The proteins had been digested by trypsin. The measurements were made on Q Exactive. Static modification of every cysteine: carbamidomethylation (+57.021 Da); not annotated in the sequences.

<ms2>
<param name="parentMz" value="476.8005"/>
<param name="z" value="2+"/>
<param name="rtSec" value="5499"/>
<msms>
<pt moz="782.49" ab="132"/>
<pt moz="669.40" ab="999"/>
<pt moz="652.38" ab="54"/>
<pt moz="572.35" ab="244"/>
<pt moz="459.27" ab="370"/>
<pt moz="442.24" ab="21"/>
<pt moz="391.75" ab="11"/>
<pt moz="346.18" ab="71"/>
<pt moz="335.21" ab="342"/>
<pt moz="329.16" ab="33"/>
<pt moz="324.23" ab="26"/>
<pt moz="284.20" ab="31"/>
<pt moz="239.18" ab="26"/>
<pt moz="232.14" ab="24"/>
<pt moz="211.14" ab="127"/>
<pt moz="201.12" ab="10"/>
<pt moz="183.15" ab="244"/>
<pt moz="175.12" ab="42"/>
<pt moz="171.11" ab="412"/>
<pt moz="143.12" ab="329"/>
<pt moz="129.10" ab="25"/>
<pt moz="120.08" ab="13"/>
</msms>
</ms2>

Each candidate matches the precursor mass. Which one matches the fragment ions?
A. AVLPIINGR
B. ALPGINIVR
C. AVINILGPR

A; AVLPIINGR. How many b and y ions match? 11 for A, 1 for B and 7 for C.

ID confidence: 99%
Fragment ions:
669.40: y6
171.11: b2
459.27: y4
335.21: y6(2+)
143.12: a2
183.15: int. LP-CO
572.35: y5
782.49: y7
211.14: int. LP
346.18: y3
652.38: y6-NH3
175.12: y1
329.16: y3-NH3
284.20: b3
324.23: int. LPI
232.14: y2
442.24: y4-NH3
391.75: y7(2+)